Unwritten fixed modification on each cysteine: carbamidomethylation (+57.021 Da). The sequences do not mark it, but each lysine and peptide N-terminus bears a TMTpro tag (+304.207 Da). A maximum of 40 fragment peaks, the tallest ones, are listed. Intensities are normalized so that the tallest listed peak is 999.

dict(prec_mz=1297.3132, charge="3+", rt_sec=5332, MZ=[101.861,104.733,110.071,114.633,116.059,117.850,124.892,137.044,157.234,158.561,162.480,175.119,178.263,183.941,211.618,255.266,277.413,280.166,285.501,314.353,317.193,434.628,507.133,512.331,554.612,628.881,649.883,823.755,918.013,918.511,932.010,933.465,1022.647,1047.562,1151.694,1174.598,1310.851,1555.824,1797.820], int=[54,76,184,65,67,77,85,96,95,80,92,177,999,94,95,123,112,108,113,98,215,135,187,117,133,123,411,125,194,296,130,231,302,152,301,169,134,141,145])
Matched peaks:
m/z 649.883: b6^2+
m/z 1022.647: b4
m/z 1151.694: b5
m/z 933.465: y9
m/z 317.193: y3
m/z 110.071: imm H
m/z 175.119: y1
m/z 1174.598: y11
m/z 1797.820: y16
m/z 932.010: b11^2+
m/z 280.166: y5^2+
Interpretation: AKVDEFPLCGHMVSDEYEQLSSEALEAAR [90%]
Mods: only the fixed ones
Chemical formula: C156[13C]14H267N39[15N]4O56S2
Calculated mass: 3888.9159 Da
Intensity explained: 36%
Neutral mass: 3888.918 Da
Order not fixed by the main ion series: A1-D4, P7-H11, M12-V13, S14-E18, Q19-L20, S21-A24, L25-E26

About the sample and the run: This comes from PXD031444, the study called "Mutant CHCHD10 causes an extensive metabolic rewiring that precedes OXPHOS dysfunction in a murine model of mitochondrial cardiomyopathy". Organism: Mus musculus. Recorded for this sample: material: heart. The digestion used trypsin. Acquisition: HCD on Orbitrap Fusion Lumos.